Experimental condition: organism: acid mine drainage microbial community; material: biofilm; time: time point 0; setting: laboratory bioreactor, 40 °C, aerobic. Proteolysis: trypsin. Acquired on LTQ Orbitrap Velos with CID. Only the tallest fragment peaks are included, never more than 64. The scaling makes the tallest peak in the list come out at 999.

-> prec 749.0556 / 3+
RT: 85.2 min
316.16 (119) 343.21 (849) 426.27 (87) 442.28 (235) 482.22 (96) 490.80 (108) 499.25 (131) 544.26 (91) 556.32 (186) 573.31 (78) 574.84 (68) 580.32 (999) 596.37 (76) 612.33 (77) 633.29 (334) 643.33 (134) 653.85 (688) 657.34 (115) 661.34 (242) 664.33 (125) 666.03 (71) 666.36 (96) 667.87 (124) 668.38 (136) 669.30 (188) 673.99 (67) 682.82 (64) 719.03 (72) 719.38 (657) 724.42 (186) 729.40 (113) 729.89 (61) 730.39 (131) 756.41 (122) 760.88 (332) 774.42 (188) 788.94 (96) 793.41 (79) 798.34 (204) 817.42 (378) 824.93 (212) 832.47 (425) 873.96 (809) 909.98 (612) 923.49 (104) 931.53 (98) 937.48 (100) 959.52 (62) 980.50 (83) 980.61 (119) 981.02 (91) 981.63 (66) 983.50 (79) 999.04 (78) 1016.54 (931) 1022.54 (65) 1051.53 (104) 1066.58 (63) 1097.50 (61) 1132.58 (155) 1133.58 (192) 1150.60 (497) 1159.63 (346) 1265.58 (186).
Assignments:
669.30 → y5
798.34 → y6 +E
1097.50 → y9 +GEI
1265.58 → y11 +PA
633.29 → y11++
682.82 → y12++ +V
760.88 → y13++ +R
817.42 → y14++ +I
873.96 → y15++ +L
923.49 → y16++ +V
499.25 → b5
612.33 → b6 +L
490.80 → b9++ +IRV
574.84 → b11++ +PA
667.87 → b13++ +GE
724.42 → b14++ +I
788.94 → b15++ +E
482.22 → b5-NH3
668.38 → b13++ 13C
Rank 1: VGENVLIRVPAGEIEYEVCR
P(correct): 99%
Not ruled out: none
Precursor error: -5.5 ppm
Intensity explained: 27%
Bond coverage: 10 of 19
Precursor neutral mass: 2244.145 Da
Order not shown by the fragments: V1-N4, P10-A11, G12-E13, Y16-R20